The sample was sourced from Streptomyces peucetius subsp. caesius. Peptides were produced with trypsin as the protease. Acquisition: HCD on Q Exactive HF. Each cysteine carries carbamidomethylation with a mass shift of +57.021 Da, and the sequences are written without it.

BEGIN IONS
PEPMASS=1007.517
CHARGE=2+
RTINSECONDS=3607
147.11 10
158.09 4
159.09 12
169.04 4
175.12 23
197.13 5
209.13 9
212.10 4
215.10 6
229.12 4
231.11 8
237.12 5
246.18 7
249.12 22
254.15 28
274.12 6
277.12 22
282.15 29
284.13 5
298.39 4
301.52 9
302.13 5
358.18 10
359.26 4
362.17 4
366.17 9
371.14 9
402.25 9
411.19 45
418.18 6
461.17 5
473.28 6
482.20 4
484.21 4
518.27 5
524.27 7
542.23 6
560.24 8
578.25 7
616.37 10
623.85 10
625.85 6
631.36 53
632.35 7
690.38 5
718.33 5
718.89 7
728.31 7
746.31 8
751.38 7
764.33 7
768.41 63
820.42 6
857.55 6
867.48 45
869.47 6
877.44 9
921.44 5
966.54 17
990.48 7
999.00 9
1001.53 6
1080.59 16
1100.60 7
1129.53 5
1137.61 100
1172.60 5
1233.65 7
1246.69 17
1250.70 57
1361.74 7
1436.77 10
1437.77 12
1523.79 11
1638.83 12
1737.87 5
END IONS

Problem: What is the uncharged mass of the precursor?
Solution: 2013.019 Da, found by subtracting 1.00728 from the m/z and multiplying the difference by 2.

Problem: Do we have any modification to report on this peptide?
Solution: No, none.

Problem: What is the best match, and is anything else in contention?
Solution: EFVDSWLGNVVHGTAGAVR (prob. 99%)

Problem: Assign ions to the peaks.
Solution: 158.09 [y(1)-NH3], 159.09 [imm. W], 175.12 [y(1)], 215.10 [int VD], 249.12 [a(2)], 274.12 [int SW], 277.12 [b(2)], 284.13 [int VDS-H2O], 302.13 [int VDS], 358.18 [b(3)-H2O], 362.17 [int FVD], 402.25 [y(4)], 473.28 [y(5)], 560.24 [b(5)-H2O], 578.25 [b(5)], 625.85 [y(13)++], 631.36 [y(7)], 718.89 [y(14)++], 746.31 [b(6)-H2O], 751.38 [y(8)-NH3], 764.33 [b(6)], 768.41 [y(8)], 867.48 [y(9)], 966.54 [y(10)], 999.00 [precursor-NH3++], 1080.59 [y(11)], 1129.53 [b(10)-H2O], 1137.61 [y(12)], 1233.65 [y(13)-NH3], 1250.70 [y(13)], 1436.77 [y(14)], 1437.77 [y(14) iso1], 1523.79 [y(15)], 1638.83 [y(16)], 1737.87 [y(17)]

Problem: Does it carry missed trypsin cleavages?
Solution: Missed cleavages: none.

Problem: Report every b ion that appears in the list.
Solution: b2, b5 and b6.

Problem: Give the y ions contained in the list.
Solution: y1, y4, y5, y7, y8, y9, y10, y11, y12, y13, y14, y15, y16 and y17.